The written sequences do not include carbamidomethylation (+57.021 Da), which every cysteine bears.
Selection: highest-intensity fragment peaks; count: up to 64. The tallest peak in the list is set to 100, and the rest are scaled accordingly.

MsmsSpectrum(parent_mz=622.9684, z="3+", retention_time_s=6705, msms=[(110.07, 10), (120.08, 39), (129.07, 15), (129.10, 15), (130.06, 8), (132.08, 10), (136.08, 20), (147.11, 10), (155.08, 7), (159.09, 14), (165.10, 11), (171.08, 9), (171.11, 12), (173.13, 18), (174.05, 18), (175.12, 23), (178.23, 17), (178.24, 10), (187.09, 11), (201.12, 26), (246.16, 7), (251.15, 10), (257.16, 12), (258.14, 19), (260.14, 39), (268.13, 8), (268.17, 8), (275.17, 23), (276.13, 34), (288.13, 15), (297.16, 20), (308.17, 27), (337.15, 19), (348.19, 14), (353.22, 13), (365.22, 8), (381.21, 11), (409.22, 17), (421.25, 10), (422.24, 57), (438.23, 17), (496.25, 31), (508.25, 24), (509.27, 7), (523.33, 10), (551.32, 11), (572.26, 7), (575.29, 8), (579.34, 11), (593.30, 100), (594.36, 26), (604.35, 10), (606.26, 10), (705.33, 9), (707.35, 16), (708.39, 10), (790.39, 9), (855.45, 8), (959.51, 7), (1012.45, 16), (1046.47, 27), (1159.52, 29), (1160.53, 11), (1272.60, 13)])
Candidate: TWGLHLFSW(+31.99)NPSYAR
ID confidence: 90%
Other contenders: nothing close
Modifications: dioxidation on W9
Elemental formula: C88H119N23O23
Calculated monoisotopic mass: 1865.8849 Da
Mass error: -0.8 ppm
Explained intensity: 49%
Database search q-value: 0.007
From protein: Lactadherin (MFGE8, Q08431)
Neutral mass: 1865.883 Da
Fragment ions: 593.30: y5 | 120.08: imm F | 260.14: a2 | 496.25: y4 | 1159.52: y9 | 308.17: int(GLH) | 508.25: y12+++ | 175.12: y1 | 136.08: imm Y | 297.16: y5++ | 409.22: y3 | 707.35: y6 | 1012.45: y8 | 288.13: b2 | 348.19: int(LFS) | 159.09: imm W | 1272.60: y10 | 171.11: int(GL) | 421.25: int(GLHL) | 251.15: int(LH) | 110.07: imm H | 705.33: y11++ | 790.39: y13++ | 575.29: y5-H2O | 855.45: b7 | 246.16: y2

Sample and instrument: Material from Homo sapiens was analysed. Protease: trypsin. Fragmentation: HCD; instrument: Orbitrap Fusion Lumos.